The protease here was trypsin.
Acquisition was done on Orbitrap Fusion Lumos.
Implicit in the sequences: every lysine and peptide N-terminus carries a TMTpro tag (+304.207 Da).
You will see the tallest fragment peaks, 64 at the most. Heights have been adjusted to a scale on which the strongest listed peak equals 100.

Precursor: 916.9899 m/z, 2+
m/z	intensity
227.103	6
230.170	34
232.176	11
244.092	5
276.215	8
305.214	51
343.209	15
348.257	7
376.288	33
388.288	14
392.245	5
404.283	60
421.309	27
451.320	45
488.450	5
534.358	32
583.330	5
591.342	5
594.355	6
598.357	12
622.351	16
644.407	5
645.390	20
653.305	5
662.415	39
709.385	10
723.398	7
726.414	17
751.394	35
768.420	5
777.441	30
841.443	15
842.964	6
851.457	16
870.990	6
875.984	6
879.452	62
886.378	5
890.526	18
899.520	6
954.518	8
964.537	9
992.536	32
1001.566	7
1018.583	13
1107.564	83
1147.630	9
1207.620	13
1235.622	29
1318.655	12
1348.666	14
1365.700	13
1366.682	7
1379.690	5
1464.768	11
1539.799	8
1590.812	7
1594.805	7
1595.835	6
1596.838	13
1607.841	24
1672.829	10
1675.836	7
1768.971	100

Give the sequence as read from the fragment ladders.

A precursor at m/z 916.9899 with charge 2+ means a neutral mass of 1831.965 Da.

In the y series, reading runs from the C-terminus and begins at water plus a proton (19.018):
y1 451.320: +432.302 = K(+304.21)
y2 598.357: +147.037 = M(+15.99)
y3 726.414: +128.057 = Q
y4 841.443: +115.029 = D
y5 954.518: +113.075 = L/I
The gap from the last y ion to the whole peptide (MH+) is 878.45, which corresponds to an unread stretch

The b ladder begins at 1.007 (a proton) and is read from the N-terminus:
b1 404.283: +403.276 = V with the terminal +304.21
b 622.351: +218.068 = possibly A + M(+15.99), or M + S (order not shown)
b 751.394: +129.043 = E
b 879.452: +128.058 = Q
b 992.536: +113.084 = L/I
b 1107.564: +115.028 = D
b 1235.622: +128.058 = Q
From the last b ion to the whole peptide (MH+ - H2O): 579.34 = possibly K(+304.21) + M(+15.99) (order not shown)

Sequence with mass gaps: V{218.068}EQLDQM(+15.99)K. Read L as L or I.

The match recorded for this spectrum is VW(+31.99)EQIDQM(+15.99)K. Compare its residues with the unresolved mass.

Gap 218.068 -> W(+31.99) (218.069)
Peptide mass: 1831.964 Da (calculated).

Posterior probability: 90%
Labelled peaks: 451.320 [y1], 598.357 [y2], 726.414 [y3], 841.443 [y4], 954.518 [y5], 404.283 [b1], 622.351 [b2], 751.394 [b3], 879.452 [b4], 992.536 [b5], 1107.564 [b6], 1235.622 [b7], 534.358 [y2-CH4SO], 662.415 [y3-CH4SO], 709.385 [y3-NH3], 777.441 [y4-CH4SO], 890.526 [y5-CH4SO], 1018.583 [y6-CH4SO], 1147.630 [y7-CH4SO], 1365.700 [y8-CH4SO], 1318.655 [b8-CH4SO], 376.288 [a1], 594.355 [a2], 723.398 [a3], 851.457 [a4], 964.537 [a5], 1207.620 [a7], 244.092 [int DQ], 305.214 [cleaved tag]